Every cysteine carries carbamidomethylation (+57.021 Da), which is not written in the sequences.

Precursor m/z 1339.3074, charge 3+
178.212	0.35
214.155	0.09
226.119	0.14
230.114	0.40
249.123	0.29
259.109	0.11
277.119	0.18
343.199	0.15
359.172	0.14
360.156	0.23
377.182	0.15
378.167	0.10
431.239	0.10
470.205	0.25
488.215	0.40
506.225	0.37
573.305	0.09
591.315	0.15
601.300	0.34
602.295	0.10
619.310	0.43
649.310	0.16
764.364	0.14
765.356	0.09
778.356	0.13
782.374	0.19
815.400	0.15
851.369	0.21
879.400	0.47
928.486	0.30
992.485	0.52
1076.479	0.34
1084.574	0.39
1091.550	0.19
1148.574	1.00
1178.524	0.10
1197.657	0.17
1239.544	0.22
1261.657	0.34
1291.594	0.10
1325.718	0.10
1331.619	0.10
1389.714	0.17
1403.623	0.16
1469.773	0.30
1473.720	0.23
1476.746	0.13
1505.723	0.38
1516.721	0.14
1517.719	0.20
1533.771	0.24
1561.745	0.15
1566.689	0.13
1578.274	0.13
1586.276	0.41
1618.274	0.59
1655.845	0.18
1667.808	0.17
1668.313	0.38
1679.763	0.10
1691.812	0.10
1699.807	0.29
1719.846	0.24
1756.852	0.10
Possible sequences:
#1 (-18.01)-EFTQIYPQPSW(+15.99)VEHDPTEIWGSQLGVITEAM(+15.99)ANAR as its M+1 isotope, probability 0.80
#2 (-18.01)-EFTQIYPQPSWVEHDPTEIW(+15.99)GSQLGVITEAM(+15.99)ANAR as its M+1 isotope, probability 0.15
Same sequence; the site is what is uncertain.
Peaks accounted for (best match):
178.212	0.35 (none)
214.155	0.09 (none)
226.119	0.14 (none)
230.114	0.40 (none)
249.123	0.29 (none)
259.109	0.11 (b2)
277.119	0.18 (none)
343.199	0.15 (internal-TQI)
359.172	0.14 (internal-FTQ-H2O)
360.156	0.23 (b3)
377.182	0.15 (internal-FTQ)
378.167	0.10 (none)
431.239	0.10 (y4)
470.205	0.25 (b4-H2O)
488.215	0.40 (b4)
506.225	0.37 (none)
573.305	0.09 (a5)
591.315	0.15 (none)
601.300	0.34 (b5)
602.295	0.10 (b5 M+1)
619.310	0.43 (none)
649.310	0.16 (y6)
764.364	0.14 (b6)
765.356	0.09 (b6 M+1)
778.356	0.13 (y7)
782.374	0.19 (none)
815.400	0.15 (y8-CH4SO)
851.369	0.21 (none)
879.400	0.47 (y8)
928.486	0.30 (y9-CH4SO)
992.485	0.52 (y9)
1076.479	0.34 (none)
1084.574	0.39 (y11-CH4SO)
1091.550	0.19 (y10)
1148.574	1.00 (y11)
1178.524	0.10 (none)
1197.657	0.17 (y12-CH4SO)
1239.544	0.22 (none)
1261.657	0.34 (y12)
1291.594	0.10 (none)
1325.718	0.10 (y13-CH4SO)
1331.619	0.10 (none)
1389.714	0.17 (y13)
1403.623	0.16 (none)
1469.773	0.30 (y15-CH4SO)
1473.720	0.23 (none)
1476.746	0.13 (y14)
1505.723	0.38 (none)
1516.721	0.14 (none)
1517.719	0.20 (none)
1533.771	0.24 (y15)
1561.745	0.15 (none)
1566.689	0.13 (none)
1578.274	0.13 (none)
1586.276	0.41 (none)
1618.274	0.59 (none)
1655.845	0.18 (y16-CH4SO)
1667.808	0.17 (none)
1668.313	0.38 (none)
1679.763	0.10 (none)
1691.812	0.10 (none)
1699.807	0.29 (none)
1719.846	0.24 (y16)
1756.852	0.10 (none)

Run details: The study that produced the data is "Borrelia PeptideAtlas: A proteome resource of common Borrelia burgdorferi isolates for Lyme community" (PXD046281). Species sampled: Borreliella burgdorferi. Conditions of this sample: run type: fraction series; strain: B31-5A4; extract: total proteome, high pH reversed-phase fractionation; fraction: fraction 9.